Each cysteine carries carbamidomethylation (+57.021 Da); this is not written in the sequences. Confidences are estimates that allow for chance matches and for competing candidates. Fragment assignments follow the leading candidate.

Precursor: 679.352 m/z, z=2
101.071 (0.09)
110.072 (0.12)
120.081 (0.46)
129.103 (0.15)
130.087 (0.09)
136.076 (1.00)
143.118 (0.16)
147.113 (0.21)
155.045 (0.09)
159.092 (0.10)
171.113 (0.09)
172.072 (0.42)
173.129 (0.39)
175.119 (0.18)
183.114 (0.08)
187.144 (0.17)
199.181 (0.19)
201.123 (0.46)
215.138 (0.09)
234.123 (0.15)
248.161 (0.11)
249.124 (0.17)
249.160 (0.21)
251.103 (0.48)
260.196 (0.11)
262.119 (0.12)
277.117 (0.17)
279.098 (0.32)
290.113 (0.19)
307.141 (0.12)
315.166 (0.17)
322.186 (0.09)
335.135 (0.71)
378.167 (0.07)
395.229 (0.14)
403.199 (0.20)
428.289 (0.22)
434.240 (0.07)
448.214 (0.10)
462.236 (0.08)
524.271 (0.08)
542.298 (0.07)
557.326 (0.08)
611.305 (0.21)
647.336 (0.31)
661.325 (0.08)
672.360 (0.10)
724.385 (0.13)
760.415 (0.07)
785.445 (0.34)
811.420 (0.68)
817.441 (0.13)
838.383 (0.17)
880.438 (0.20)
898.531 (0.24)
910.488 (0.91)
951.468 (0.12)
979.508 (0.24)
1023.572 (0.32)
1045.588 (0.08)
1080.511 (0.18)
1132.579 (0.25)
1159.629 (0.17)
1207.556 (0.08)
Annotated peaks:
ion	m/z
imm(Y)	136.076
y8	910.488
b3	335.135
y7	811.420
internal SL	201.123
imm(F)	120.081
b2	172.072
internal SL-CO	173.129
y9	1023.572
y1	147.113
y5	611.305
internal EF	277.117
internal FT	249.124
y1-H2O	129.103
y3	395.229
y6	724.385
a3	307.141
y2	248.161
b4	448.214
b2-NH3	155.045
y1-NH3	130.087
internal SL-H2O	183.114
y4	524.271
internal EFT	378.167
Best candidate: GNYIVSLSEFTK
Confidence in the match: very high, 99%
Close rivals: none close
Mods: none; Molecular formula: C62H96N14O20; Monoisotopic mass: 1356.6925 Da; Backbone bonds with an ion: 10 of 11; Neutral mass: 1356.689 Da

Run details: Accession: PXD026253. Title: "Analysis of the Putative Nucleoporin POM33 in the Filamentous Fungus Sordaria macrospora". Sample from Sordaria macrospora. Experimental condition: material: mycelium; medium: biomalt maize medium (BMM), liquid; time: 3 days growth; extract: anti-TagRFP-T pulldown, in-gel tryptic digest. Protease for the digest: trypsin. Analysis was carried out on Q Exactive HF. The software merged each recognised isotope cluster into one peak at charge 1.